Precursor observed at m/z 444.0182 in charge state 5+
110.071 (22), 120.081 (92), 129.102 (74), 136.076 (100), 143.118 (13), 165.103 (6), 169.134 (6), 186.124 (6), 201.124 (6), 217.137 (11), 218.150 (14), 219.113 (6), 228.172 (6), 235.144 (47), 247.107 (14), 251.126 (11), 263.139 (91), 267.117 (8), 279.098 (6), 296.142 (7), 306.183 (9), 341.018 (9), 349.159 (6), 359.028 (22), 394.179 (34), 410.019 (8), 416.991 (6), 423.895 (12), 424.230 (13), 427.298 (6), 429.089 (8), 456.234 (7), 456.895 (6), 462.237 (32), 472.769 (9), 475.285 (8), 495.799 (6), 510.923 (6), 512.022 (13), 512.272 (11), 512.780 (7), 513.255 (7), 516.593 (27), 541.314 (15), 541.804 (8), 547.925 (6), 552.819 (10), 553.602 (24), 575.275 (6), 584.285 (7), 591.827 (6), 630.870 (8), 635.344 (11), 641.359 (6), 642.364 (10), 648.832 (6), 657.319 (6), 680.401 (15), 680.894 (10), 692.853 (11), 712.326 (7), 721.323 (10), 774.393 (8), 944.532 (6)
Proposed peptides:
1. VYMFQYDSTHGKFHGTVKA 0.99
Mods: none
Chemical formula: C102H146N26O28S
Monoisotopic mass: 2215.0521 Da
Mass error: +1.2 ppm
Share of listed intensity explained: 56%
Bonds covered: 9 of 18
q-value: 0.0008
Organism: Homo sapiens
Fragment matches:
110.071 22 imm. H
120.081 92 imm. F
129.102 74 none
136.076 100 imm. Y
143.118 13 none
165.103 6 none
169.134 6 none
186.124 6 GK internal
201.124 6 y2-NH3+
217.137 11 none
218.150 14 y2+
219.113 6 none
228.172 6 VK internal
235.144 47 a2+
247.107 14 none
251.126 11 none
263.139 91 b2+
267.117 8 none
279.098 6 YD internal
296.142 7 none
306.183 9 none
341.018 9 none
349.159 6 none
359.028 22 none
394.179 34 b3+
410.019 8 none
416.991 6 none
423.895 12 y12+++
424.230 13 THGK internal
427.298 6 none
429.089 8 none
456.234 7 none
456.895 6 none
462.237 32 y13+++
472.769 9 y9++
475.285 8 y5+
495.799 6 none
510.923 6 none
512.022 13 none
512.272 11 none
512.780 7 none
513.255 7 none
516.593 27 y14+++
541.314 15 none
541.804 8 none
547.925 6 none
552.819 10 none
553.602 24 none
575.275 6 none
584.285 7 none
591.827 6 y11++
630.870 8 none
635.344 11 y12++
641.359 6 none
642.364 10 none
648.832 6 none
657.319 6 none
680.401 15 none
680.894 10 none
692.853 11 y13++
712.326 7 none
721.323 10 none
774.393 8 y14++
944.532 6 y9+

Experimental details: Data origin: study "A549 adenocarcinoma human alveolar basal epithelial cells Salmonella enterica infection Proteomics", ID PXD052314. The study covers Escherichia coli and Homo sapiens. Sample conditions: strain: A549; material: cells. Peptides analyzed as is, no protease digest. Instrument and fragmentation method: Orbitrap Exploris 480, HCD.